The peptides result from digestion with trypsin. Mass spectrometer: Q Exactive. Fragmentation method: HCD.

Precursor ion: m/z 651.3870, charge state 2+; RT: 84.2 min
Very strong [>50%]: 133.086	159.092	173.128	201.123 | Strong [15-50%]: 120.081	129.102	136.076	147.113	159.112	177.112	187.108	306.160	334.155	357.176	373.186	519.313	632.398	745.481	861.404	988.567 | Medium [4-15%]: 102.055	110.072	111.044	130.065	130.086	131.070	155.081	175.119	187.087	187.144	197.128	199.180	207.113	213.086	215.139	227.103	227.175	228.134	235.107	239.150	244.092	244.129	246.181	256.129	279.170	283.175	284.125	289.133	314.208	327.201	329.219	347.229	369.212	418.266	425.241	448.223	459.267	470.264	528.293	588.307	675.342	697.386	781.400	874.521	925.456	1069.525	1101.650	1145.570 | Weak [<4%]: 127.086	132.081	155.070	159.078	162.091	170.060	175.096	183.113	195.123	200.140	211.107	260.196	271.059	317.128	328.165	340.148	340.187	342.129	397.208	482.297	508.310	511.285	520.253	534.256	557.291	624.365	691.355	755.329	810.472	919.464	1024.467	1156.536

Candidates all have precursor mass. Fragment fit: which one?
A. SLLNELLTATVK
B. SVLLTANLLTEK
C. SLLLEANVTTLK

Option A, SLLNELLTATVK.

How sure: very high
Peaks accounted for: 102.055 (Imm-E), 129.102 (y1-18), 130.086 (y1-17), 147.113 (y1), 173.128 (a2), 183.113 (b2-18), 201.123 (b2), 246.181 (y2), 314.208 (b3), 329.219 (y3-18), 347.229 (y3), 357.176 (internal-LNE), 418.266 (y4), 470.264 (internal-LLNE), 519.313 (y5), 557.291 (b5), 632.398 (y6), 745.481 (y7), 874.521 (y8), 988.567 (y9), 1101.650 (y10)